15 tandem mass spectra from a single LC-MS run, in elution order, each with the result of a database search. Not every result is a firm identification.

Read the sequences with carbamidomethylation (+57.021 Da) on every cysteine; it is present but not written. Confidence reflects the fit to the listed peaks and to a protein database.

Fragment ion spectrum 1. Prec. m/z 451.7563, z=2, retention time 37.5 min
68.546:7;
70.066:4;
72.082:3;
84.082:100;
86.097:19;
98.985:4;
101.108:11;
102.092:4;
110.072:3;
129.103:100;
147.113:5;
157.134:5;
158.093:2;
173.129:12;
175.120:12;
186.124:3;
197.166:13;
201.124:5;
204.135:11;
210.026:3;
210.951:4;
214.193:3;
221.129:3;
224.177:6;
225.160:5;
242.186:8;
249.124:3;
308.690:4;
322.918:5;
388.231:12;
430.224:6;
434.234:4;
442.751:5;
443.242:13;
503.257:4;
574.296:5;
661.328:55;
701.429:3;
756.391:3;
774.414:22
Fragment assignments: 84.082 imm K-NH3 | 661.328 y6 | 774.414 y7 | 86.097 imm L/I | 443.242 prec-NH3 2+ | 175.120 y1 | 388.231 y3 | 101.108 a1 | 242.186 b2 | 224.177 b2-H2O | 225.160 b2-NH3 | 442.751 prec-H2O 2+ | 574.296 y5 | 503.257 y4 | 72.082 imm V | 214.193 a2 | 158.093 y1-NH3
Best candidate: KLSADNVR
Est. probability: 0.99
Alternatives: -
PTMs: none
Precursor mass error: -0.1 ppm
Explained intensity: 57%

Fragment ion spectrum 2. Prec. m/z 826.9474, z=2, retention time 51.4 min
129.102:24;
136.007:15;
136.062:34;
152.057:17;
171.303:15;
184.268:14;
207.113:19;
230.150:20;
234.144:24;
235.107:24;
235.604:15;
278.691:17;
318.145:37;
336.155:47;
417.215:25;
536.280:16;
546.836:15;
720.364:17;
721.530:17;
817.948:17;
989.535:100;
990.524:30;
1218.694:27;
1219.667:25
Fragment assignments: 989.535 y9 | 336.155 b3 | 318.145 b3-H2O | 990.524 b9 | 417.215 b4-H2O | 234.144 y2 | 235.107 b2 | 129.102 y1-H2O | 230.150 internal TK | 207.113 a2 | 817.948 prec-H2O 2+
Best candidate: AYTVTKPQTTQTVSK
Est. probability: 0.90
Alternatives: -
PTMs: none
Precursor mass error: +1.3 ppm
Explained intensity: 60%

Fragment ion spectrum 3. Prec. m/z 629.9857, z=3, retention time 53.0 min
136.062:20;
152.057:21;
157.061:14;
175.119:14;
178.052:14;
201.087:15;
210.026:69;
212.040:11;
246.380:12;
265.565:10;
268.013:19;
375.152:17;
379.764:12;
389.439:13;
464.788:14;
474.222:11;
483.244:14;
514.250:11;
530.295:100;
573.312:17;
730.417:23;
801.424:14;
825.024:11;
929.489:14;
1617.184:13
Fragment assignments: 530.295 y5 | 730.417 y7 | 375.152 b4 | 157.061 b2-H2O | 474.222 b5
Best candidate: SSAEVQQTQQASIPASQK
Est. probability: 0.90
Alternatives: -
PTMs: none
Precursor mass error: +1.0 ppm
Explained intensity: 33%

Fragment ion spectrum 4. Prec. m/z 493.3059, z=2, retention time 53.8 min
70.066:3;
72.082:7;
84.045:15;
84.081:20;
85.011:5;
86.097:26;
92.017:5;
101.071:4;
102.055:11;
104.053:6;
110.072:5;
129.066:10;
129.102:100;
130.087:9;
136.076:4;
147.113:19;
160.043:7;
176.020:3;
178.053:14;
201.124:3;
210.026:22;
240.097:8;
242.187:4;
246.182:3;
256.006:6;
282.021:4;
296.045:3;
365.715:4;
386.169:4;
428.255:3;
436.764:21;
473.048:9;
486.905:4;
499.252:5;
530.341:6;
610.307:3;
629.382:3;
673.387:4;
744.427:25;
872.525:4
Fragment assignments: 129.102 y1-H2O | 86.097 imm L/I | 744.427 y7 | 436.764 y8 2+ | 84.081 imm K-NH3 | 147.113 y1 | 84.045 imm E-H2O | 102.055 imm E | 130.087 y1-NH3 | 72.082 imm V | 673.387 y6 | 242.187 b2 | 872.525 y8 | 386.169 internal ANEA | 246.182 y2 | 428.255 y8-NH3 2+
Best candidate: IKANEALVK
Est. probability: 0.99
Alternatives: -
PTMs: none
Precursor mass error: +0.5 ppm
Explained intensity: 66%

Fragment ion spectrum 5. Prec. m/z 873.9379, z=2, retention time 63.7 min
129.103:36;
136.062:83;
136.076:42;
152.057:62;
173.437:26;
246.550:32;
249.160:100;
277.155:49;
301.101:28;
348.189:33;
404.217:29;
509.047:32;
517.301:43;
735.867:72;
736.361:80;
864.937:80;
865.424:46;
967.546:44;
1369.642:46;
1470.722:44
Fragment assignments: 249.160 a2 | 736.361 b13 2+ | 864.937 prec-H2O 2+ | 735.867 y13 2+ | 277.155 b2 | 865.424 prec-NH3 2+ | 1470.722 y13 | 967.546 y8 | 517.301 y4 | 136.076 imm Y | 129.103 y1-H2O | 404.217 y3
Best candidate: YLTGTDEHGQKIQEK
Est. probability: 0.90
Alternatives: -
PTMs: none
Precursor mass error: +1.6 ppm
Explained intensity: 66%
From protein: Methionine--tRNA ligase (metG, P67578)

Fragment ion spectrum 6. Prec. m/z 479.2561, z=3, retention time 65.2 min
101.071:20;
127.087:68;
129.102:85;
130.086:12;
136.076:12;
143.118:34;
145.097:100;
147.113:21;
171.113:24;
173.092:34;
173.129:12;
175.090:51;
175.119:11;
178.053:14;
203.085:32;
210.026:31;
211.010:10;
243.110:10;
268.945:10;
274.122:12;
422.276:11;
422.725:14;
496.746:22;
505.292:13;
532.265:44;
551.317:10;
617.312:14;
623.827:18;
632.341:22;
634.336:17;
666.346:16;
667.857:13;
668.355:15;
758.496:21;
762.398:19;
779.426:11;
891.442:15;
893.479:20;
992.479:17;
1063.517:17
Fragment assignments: 145.097 a2 | 129.102 y1-H2O | 173.092 b2 | 632.341 y10 2+ | 147.113 y1 | 893.479 y7 | 101.071 imm Q | 762.398 y6-NH3 | 623.827 y10-NH3 2+ | 666.346 y5 | 668.355 y11 2+ 13C | 667.857 y11 2+ | 130.086 y1-NH3 | 422.276 y3 | 779.426 y6 | 551.317 y4
Best candidate: TANQKNLDEFKK
Est. probability: 0.99
Alternatives: -
PTMs: none
Precursor mass error: -0.2 ppm
Explained intensity: 45%
Another precursor seems to contribute: AMAVATEQEMKAR/3 at m/z 479.24, with 175.119 y1 | 203.085 b2 | 274.122 b3 | 505.292 y4 | 634.336 y5 | 992.479 y8 | 1063.517 y9

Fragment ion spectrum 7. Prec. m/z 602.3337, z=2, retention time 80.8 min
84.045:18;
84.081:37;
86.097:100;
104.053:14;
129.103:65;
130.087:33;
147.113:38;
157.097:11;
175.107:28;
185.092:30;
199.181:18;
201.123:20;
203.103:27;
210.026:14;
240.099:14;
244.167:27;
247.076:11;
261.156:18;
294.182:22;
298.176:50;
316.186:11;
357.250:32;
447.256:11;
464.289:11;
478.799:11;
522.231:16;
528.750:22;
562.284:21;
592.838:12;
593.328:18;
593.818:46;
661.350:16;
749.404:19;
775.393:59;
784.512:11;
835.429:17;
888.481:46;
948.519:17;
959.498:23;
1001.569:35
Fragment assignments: 86.097 imm L/I | 129.103 y1-H2O | 775.393 y7 | 298.176 b3-H2O | 593.818 prec-NH3 2+ | 888.481 y8 | 147.113 y1 | 84.081 imm K-NH3 | 1001.569 y9 | 130.087 y1-NH3 | 185.092 b2-H2O | 175.107 a2 | 203.103 b2 | 562.284 y5 | 593.328 prec-H2O 2+ | 261.156 y2 | 661.350 y6 | 447.256 y4 | 316.186 b3
Best candidate: TTLLNVDSVNK
Est. probability: 0.99
Alternatives: -
PTMs: none
Precursor mass error: +1.8 ppm
Explained intensity: 66%

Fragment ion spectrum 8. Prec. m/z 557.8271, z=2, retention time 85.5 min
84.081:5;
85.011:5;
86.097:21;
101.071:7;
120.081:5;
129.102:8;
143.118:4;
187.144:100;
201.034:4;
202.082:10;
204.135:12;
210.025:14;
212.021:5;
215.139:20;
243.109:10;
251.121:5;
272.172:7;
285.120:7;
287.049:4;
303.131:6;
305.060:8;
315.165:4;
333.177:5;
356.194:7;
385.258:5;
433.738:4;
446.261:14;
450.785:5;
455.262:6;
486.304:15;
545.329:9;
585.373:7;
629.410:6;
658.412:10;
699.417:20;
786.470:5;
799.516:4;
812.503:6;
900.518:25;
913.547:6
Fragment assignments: 187.144 a2 | 900.518 y8 | 86.097 imm L/I | 215.139 b2 | 446.261 y4 | 204.135 y2 | 243.109 internal NQ | 658.412 y6 | 545.329 y5 | 129.102 y1-H2O | 101.071 imm Q | 356.194 internal INQ | 455.262 internal NQLV | 333.177 y3 | 84.081 imm K-NH3 | 786.470 y7 | 315.165 y3-H2O
Best candidate: TINQLVLEGK
Est. probability: 0.99
Alternatives: -
PTMs: none
Precursor mass error: +0.2 ppm
Explained intensity: 62%

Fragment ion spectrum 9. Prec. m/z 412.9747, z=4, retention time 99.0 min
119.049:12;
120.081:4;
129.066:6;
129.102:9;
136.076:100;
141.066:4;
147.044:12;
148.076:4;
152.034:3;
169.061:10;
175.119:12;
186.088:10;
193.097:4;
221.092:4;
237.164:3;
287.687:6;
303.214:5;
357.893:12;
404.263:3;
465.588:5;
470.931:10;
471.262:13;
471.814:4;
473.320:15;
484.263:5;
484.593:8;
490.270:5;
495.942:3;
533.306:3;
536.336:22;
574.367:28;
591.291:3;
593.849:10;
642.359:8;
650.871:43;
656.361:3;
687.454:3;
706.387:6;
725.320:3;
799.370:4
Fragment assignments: 136.076 imm Y | 650.871 y11 2+ | 574.367 y5 | 536.336 y9 2+ | 473.320 y4 | 175.119 y1 | 357.893 y9 3+ | 593.849 y10 2+ | 186.088 internal GQ | 642.359 y11-NH3 2+ | 706.387 y12-NH3 2+ | 287.687 y5 2+ | 303.214 y2 | 221.092 b2 | 471.814 y8 2+ | 193.097 a2 | 687.454 y6 | 237.164 y4 2+ | 495.942 y13 3+
Best candidate: YGQNDERVITGLKR
Est. probability: 0.99
Alternatives: -
PTMs: none
Precursor mass error: +0.3 ppm
Explained intensity: 70%
From protein: Small ribosomal subunit protein uS8 (rpsH, P66629)

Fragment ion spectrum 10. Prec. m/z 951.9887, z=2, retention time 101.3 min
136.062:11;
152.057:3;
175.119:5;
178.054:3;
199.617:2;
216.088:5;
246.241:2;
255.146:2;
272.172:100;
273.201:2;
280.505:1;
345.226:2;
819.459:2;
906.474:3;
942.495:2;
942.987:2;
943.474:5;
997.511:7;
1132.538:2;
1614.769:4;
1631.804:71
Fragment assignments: 272.172 y2 | 1631.804 b14 | 997.511 b9 | 943.474 prec-NH3 2+ | 175.119 y1 | 1614.769 b14-NH3 | 906.474 y7 | 942.987 prec-H2O 2+ | 255.146 y2-NH3
Best candidate: AVRDVLNNDKEVYDPR
Est. probability: 0.60
Alternatives: -

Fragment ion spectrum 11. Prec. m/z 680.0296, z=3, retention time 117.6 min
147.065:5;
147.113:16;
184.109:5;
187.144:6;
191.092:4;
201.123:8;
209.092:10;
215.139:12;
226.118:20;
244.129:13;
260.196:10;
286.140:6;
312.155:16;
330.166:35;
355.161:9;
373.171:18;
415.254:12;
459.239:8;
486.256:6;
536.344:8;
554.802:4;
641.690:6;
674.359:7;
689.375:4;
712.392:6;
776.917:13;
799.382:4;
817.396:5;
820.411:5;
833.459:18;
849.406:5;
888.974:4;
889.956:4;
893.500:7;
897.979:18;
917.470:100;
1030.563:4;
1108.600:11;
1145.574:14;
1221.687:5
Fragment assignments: 226.118 b2-H2O | 833.459 y14 2+ | 373.171 b3 | 897.979 y15 2+ | 147.113 y1 | 1145.574 b10 | 244.129 b2 | 776.917 y13 2+ | 1108.600 y9 | 260.196 y2 | 355.161 b3-H2O | 536.344 y4 | 201.123 internal LS | 674.359 prec-NH3 3+ | 893.500 y7 | 712.392 y12 2+ | 641.690 y16 3+ | 187.144 y3 2+ | 486.256 b4 | 1221.687 y10 | 817.396 b7 | 799.382 b7-H2O | 888.974 y15-H2O 2+ | 889.956 b15 2+ | 554.802 y9 2+
Best candidate: DKEIETTLSQNKDYLIK
Est. probability: 0.99
Alternatives: -
PTMs: none
Precursor mass error: +1.9 ppm
Explained intensity: 51%
From protein: Valine--tRNA ligase (valS, Q931Q1)
Another precursor seems to contribute: ITDIPMAQLAMR/2 at m/z 680.36, with 215.139 b2 | 330.166 b3 | 689.375 y6 | 820.411 y7 | 917.470 y8

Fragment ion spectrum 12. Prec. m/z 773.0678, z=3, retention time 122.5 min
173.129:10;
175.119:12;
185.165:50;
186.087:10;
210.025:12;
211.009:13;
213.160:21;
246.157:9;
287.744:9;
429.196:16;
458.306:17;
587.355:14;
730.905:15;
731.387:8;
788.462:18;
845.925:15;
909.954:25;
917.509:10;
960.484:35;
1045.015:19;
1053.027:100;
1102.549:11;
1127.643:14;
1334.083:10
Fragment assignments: 1053.027 y19 2+ | 185.165 a2 | 960.484 y17 2+ | 909.954 y16 2+ | 213.160 b2 | 845.925 y15 2+ | 730.905 y13 2+ | 175.119 y1 | 1102.549 y20 2+ | 186.087 internal GQ | 246.157 y2
Best candidate: LVGQTQDDEGNRGFVLTLQAR
Est. probability: 0.90
Alternatives: -
PTMs: none
Precursor mass error: -0.3 ppm
Explained intensity: 64%
From protein: Probable glycine dehydrogenase (decarboxylating) subunit 1 (gcvPA, P64217)

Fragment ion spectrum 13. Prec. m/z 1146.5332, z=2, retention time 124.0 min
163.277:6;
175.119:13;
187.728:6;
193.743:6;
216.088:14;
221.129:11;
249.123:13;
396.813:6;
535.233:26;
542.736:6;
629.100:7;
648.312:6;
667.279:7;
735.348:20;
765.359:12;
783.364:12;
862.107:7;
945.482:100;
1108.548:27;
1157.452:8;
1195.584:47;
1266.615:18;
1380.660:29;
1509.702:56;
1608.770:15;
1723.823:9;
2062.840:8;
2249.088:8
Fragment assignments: 945.482 y8 | 1509.702 y13 | 1195.584 y10 | 1380.660 y12 | 1108.548 y9 | 535.233 y4 | 735.348 y6 | 1266.615 y11 | 1608.770 y14 | 175.119 y1 | 249.123 b2 | 783.364 b7 | 765.359 b7-H2O | 221.129 a2 | 667.279 b6-NH3 | 648.312 y5
Best candidate: TFYGTNVENASYPLSICAER
Est. probability: 0.99
Alternatives: -
PTMs: only the fixed ones
Precursor mass error: -0.4 ppm
Explained intensity: 82%
From protein: Cytidine deaminase (cdd, W8TT41)

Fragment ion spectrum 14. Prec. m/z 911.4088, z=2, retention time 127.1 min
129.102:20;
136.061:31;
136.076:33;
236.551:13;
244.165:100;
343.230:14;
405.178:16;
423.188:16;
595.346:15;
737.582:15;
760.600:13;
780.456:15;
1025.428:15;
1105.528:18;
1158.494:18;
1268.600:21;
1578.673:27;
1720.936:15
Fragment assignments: 244.165 y2 | 136.076 imm Y | 1578.673 b13 | 1268.600 y10 | 129.102 y1-H2O | 1105.528 y9 | 405.178 b4-H2O | 423.188 b4 | 343.230 y3
Best candidate: GTYTMYFDHYAEVPK
Est. probability: 0.90
Alternatives: -
PTMs: none
Precursor mass error: -2.7 ppm
Explained intensity: 64%

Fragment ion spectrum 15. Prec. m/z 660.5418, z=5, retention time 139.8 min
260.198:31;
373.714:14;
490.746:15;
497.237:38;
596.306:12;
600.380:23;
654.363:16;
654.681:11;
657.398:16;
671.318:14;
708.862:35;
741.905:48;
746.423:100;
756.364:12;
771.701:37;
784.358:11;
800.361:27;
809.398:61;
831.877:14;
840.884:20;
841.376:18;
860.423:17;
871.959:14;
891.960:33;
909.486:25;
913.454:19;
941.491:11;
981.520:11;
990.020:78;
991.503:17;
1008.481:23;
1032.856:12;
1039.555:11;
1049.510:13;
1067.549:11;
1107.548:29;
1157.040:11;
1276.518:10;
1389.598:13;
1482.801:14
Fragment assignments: 990.020 y17 2+ | 741.905 y12 2+ | 497.237 internal PVGQD | 891.960 y15 2+ | 260.198 y2 | 600.380 y5 | 1482.801 y12 | 941.491 y16 2+ | 1039.555 y18 2+
Best candidate: NVGGDNVDIHSIVPVGQDPHEYEVKPKDIK
Est. probability: 0.60
Alternatives: -

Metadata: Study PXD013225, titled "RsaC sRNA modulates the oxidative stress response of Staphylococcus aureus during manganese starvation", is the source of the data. Derived from Staphylococcus aureus. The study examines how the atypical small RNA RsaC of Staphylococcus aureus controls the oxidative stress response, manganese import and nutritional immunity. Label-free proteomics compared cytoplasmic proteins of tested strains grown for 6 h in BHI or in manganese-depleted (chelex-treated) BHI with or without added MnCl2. Cytoplasmic protein extracts from cells grown 6 h, trypsin digestion, label-free spectral count nanoLC-MS/MS (TripleTOF 5600 or Q Exactive), in triplicate. Digestion of the proteins employed trypsin.